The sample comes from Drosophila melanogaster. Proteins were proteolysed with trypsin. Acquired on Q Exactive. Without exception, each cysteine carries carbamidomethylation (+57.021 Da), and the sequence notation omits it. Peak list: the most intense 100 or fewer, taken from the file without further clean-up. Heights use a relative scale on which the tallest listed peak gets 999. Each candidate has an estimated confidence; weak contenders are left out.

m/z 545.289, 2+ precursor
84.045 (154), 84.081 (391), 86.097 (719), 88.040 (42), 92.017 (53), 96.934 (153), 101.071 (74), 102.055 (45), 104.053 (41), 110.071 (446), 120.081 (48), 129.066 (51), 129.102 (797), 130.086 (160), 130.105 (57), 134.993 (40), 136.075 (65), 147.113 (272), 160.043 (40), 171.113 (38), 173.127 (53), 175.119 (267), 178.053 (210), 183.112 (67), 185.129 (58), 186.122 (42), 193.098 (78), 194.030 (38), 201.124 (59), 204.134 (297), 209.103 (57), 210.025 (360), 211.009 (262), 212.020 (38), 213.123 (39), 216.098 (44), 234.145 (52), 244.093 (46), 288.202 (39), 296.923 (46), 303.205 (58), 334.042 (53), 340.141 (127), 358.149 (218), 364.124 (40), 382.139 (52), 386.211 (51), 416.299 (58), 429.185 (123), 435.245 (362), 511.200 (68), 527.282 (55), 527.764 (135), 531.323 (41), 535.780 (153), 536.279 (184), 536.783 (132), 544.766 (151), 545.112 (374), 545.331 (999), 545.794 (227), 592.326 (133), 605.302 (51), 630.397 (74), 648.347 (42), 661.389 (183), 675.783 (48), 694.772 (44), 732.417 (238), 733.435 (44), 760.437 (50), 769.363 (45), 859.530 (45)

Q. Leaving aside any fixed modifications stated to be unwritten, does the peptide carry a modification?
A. Nope.

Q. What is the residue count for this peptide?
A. Peptide length = 11 residues.

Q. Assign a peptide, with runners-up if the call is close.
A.
* GYHAGSLTVGK [0.99]

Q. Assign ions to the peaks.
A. 147.113 (y1), 204.134 (y2), 303.205 (y3), 661.389 (y7), 732.417 (y8), 435.245 (y9²⁺), 358.149 (b3), 429.185 (b4), 129.102 (y1-H2O), 130.086 (y1-NH3), 186.122 (y2-H2O), 340.141 (b3-H2O), 769.363 (b8-H2O), 193.098 (a2), 536.279 (precursor-H2O²⁺), 101.071 (AG-CO internal), 129.066 (AG internal), 173.127 (SL-CO internal), 183.112 (SL-H2O internal), 201.124 (SL internal), 209.103 (HA internal), 216.098 (AGS internal), 84.081 (imm K-NH3), 86.097 (imm L/I), 110.071 (imm H), 136.075 (imm Y), 130.105 (y1-H2O M+1), 536.783 (precursor-H2O²⁺ M+1)

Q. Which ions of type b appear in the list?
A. b3 and b4.